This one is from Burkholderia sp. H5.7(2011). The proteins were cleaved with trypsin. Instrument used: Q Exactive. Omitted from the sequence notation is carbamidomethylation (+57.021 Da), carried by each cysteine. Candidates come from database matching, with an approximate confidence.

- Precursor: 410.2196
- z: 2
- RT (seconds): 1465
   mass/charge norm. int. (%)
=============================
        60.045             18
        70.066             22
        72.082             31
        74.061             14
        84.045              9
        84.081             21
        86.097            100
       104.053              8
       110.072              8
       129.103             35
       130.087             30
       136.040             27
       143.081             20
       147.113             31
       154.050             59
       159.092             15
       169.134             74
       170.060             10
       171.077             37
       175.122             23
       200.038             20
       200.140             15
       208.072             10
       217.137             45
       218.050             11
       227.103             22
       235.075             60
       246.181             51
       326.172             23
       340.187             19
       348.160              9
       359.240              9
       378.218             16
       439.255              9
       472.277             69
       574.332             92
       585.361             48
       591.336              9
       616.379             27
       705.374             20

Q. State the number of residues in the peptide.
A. Residues: 7.

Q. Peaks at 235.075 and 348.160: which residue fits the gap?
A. The peaks are 113.085 apart, matching leucine or isoleucine (L/I) with residue mass 113.084.

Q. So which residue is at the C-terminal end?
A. It is lysine (K).

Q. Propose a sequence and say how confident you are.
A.
- SM(ox)LPEVK [0.98]

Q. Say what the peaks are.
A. 60.045 a1, 70.066 imm(P), 72.082 imm(V), 84.045 imm(E-H2O), 84.081 imm(K-NH3), 86.097 imm(L/I), 104.053 imm(M), 129.103 y1-H2O, 130.087 y1-NH3, 147.113 y1, 171.077 b2-CH4SO, 227.103 PE internal, 235.075 b2, 246.181 y2, 326.172 PEV internal, 340.187 LPE internal, 348.160 b3, 378.218 parent-CH4SO 2+, 439.255 LPEV internal, 472.277 y4, 585.361 y5

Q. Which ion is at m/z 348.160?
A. Assignment for m/z 348.160: b3, i.e. the first 3 residues (SML), charge 1+.

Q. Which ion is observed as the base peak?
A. m/z: 86.097 | Ion: imm(L/I) | Description: the immonium ion of leucine or isoleucine

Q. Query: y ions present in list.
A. y1, y2, y4 and y5.